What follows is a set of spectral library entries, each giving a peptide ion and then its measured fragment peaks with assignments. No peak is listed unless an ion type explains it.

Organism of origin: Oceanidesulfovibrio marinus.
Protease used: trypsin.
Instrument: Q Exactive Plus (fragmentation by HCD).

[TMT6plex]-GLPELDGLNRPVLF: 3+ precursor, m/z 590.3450
120.081 63 immonium F
166.086 58 y1
169.133 5 PV-CO internal
197.128 8 PV internal
227.102 7 PE internal
229.118 4 LD internal
230.170 8 tag ion
279.170 16 y2
286.139 3 LDG internal
287.191 6 b1
310.212 3 PVL internal
372.280 9 a2
400.275 69 b2
441.255 3 GLNR internal
475.289 3 y4
598.375 14 a4
626.370 100 b4
631.392 3 y5
638.863 4 b10-H2O 2+
647.868 8 b10 2+
711.460 5 a5
736.924 7 b12-H2O 2+
739.454 13 b5
745.435 20 y6
793.465 4 b13-H2O 2+
802.471 13 b13 2+
854.481 8 b6
858.518 7 y7
911.503 6 b7
915.540 12 y8
1013.541 4 y9-NH3
1030.567 29 y9
1143.650 3 y10
Certainty: firm

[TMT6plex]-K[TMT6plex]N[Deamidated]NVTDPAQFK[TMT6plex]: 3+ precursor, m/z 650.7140
169.097 3 PA internal
230.170 27 tag ion
297.155 4 PAQ internal
351.730 25 b2 2+
376.275 15 y1
408.751 9 b3 2+
410.249 7 y5 2+
458.285 8 b4 2+
499.805 2 b5-H2O 2+
508.810 7 b5 2+
523.343 13 y2
557.318 5 b6-H2O 2+
566.323 100 b6 2+
614.849 4 b7 2+
641.360 3 b8-H2O 2+
644.709 4 p-H2O 3+
645.039 7 p-NH3 3+
714.397 5 b9 2+
722.441 5 y4
819.491 40 y5
934.517 4 y6
1035.564 3 y7
1131.640 8 b6
Certainty: good

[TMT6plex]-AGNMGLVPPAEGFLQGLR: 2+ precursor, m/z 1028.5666
120.081 4 immonium F
158.092 2 y1-NH3
175.119 17 y1
230.170 19 tag ion
273.212 6 a1
301.206 14 b1
345.224 4 y3
358.228 5 b2
395.191 3 PPAE internal
444.275 2 a3
452.212 2 PPAEG internal
472.270 16 b3
473.281 3 y4
575.317 8 a4
592.823 4 y11 2+
603.311 11 b4
660.332 14 b5
745.424 12 a6
773.416 54 b6
790.455 15 y7
844.489 11 a7
855.458 3 b7-NH3
872.485 100 b7
1019.561 3 p-H2O 2+
1020.054 15 p-NH3 2+
1087.585 6 y10
1166.635 2 y11-H2O
1167.621 6 y11-NH3
1184.641 95 y11
1266.670 3 b11
1267.676 3 b11 iso1
1283.710 11 y12
1396.795 3 y13
1453.814 8 y14
1584.858 3 y15
1755.919 3 y17
1756.923 4 y17 iso1
Certainty: firm

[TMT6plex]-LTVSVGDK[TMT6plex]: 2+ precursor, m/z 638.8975
201.123 5 TV internal
230.170 100 tag ion
315.259 22 a1
343.254 49 b1
376.275 96 y1
444.301 21 b2
491.303 4 y2
515.375 4 a3
525.361 4 b3-H2O
543.369 16 b3
548.323 26 y3
629.895 17 p-H2O 2+
630.401 22 b4
647.392 10 y4
711.457 5 b5-H2O
729.470 8 b5
734.424 26 y5
786.492 5 b6
833.491 12 y6
901.520 23 b7
934.541 27 y7
Certainty: firm

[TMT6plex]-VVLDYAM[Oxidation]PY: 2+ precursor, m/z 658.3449
104.053 2 immonium M
136.076 28 immonium Y
182.081 2 y1
230.170 19 tag ion
279.133 100 y2
301.243 3 a1
329.238 8 b1
428.306 8 b2
541.390 6 b3
626.344 7 p-CH4SO 2+
656.417 28 b4
791.487 4 a5
819.481 19 b5
890.518 32 b6
973.554 9 b7-CH4SO
1037.553 9 b7
Certainty: firm

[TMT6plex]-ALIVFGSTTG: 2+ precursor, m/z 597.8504
120.081 100 immonium F
159.076 11 y2-H2O
177.087 31 y2
185.092 24 TT-H2O internal
203.103 10 TT internal
205.097 12 FG internal
230.170 33 tag ion
260.123 6 y3-H2O
301.207 9 b1
414.291 23 b2
527.375 50 b3
626.443 94 b4
773.513 20 b5
830.533 22 b6
899.553 11 b7-H2O
917.565 10 b7
1000.605 6 b8-H2O
Certainty: firm